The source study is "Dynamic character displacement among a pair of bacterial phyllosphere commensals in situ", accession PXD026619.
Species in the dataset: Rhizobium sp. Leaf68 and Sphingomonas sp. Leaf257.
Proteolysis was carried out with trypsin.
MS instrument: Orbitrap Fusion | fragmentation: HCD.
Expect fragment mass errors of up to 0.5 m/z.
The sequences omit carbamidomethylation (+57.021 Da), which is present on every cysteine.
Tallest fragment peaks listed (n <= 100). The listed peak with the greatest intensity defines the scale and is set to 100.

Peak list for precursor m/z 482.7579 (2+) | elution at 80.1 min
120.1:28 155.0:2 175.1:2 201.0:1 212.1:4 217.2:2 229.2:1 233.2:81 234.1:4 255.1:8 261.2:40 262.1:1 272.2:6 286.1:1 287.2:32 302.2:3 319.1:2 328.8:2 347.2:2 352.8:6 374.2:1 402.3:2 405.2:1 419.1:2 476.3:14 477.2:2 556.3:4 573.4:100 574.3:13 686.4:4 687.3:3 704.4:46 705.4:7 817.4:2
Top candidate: FIMPGFPR 0.99
Mods: none
Formula: C47H69N11O9S
Precursor mass error: +1.2 ppm
Matched intensity: 86%
Cleavages seen: 6 of 7
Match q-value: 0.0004
Fragment ions: 175.1 is y1, 233.2 is a2, 255.1 is y2-NH3, 261.2 is b2, 272.2 is y2, 287.2 is y5 2+, 352.8 is y6 2+, 374.2 is b3-H2O, 419.1 is y3, 476.3 is y4, 477.2 is y4 iso1, 556.3 is y5-NH3, 573.4 is y5, 574.3 is y5 iso1, 686.4 is y6-H2O, 704.4 is y6, 705.4 is y6 iso1